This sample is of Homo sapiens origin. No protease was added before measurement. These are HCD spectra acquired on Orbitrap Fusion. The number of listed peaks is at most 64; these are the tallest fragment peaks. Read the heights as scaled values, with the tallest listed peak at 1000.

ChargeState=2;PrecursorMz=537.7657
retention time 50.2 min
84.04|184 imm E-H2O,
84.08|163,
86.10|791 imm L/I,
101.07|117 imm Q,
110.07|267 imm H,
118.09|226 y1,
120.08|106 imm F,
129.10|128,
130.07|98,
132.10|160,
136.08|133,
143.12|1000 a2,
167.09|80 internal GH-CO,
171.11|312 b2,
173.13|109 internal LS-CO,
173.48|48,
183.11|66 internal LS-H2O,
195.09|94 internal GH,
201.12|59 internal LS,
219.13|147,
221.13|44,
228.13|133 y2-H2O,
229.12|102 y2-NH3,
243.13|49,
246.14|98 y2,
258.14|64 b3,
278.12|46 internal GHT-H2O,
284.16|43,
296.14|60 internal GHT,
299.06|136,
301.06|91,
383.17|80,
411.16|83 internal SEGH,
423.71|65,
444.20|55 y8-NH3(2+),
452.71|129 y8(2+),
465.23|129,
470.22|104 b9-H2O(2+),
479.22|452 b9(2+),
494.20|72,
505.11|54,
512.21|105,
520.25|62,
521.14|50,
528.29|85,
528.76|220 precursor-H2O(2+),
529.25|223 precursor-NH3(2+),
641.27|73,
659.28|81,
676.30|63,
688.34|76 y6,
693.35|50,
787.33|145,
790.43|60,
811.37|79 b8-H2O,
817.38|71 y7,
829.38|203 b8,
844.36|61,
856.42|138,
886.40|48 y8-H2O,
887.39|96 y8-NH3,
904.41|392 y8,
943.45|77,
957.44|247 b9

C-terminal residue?
Valine, written V.

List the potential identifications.
1) GLSEGHTFQV 0.99

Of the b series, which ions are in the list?
b2, b3, b8 and b9.

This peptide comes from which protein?
Filamin-C (FLNC, Q14315), residues 2050 to 2059.